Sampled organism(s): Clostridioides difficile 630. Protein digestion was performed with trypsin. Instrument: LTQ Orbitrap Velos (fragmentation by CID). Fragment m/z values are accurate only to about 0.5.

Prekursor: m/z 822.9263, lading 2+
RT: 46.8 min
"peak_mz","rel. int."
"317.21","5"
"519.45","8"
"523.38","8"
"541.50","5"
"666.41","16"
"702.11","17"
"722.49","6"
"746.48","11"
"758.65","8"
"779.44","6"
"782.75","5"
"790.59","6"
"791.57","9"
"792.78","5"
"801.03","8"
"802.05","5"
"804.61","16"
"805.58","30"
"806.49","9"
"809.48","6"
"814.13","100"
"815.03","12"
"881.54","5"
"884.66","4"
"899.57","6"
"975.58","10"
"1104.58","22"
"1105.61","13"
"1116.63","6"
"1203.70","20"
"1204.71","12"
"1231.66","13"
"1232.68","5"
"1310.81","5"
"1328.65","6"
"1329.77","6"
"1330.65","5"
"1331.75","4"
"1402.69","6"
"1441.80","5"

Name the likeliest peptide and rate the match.
* ELAKVENDNISDIGK | secure

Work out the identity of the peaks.
317.21 (y3) | 519.45 (y5) | 746.48 (y7) | 975.58 (y9) | 1104.58 (y10) | 1203.70 (y11) | 666.41 (y12++) | 1402.69 (y13) | 702.11 (y13++) | 758.65 (y14++) | 541.50 (b5) | 899.57 (b8) | 1328.65 (b12) | 1441.80 (b13) | 523.38 (b5-H2O) | 881.54 (b8-H2O) | 1310.81 (b12-H2O) | 814.13 (p-H2O++) | 1105.61 (y10 13C) | 1204.71 (y11 13C) | 1329.77 (b12 13C)

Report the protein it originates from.
Phosphatase (CD630_25610, Q182P9), residues 55 to 69.

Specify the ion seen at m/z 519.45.
For m/z 519.45, the assignment is y5: the last 5 residues (SDIGK), charge 1+.

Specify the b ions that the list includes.
b5, b8, b12 and b13.

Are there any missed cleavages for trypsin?
Yes: after K4 (1 in all).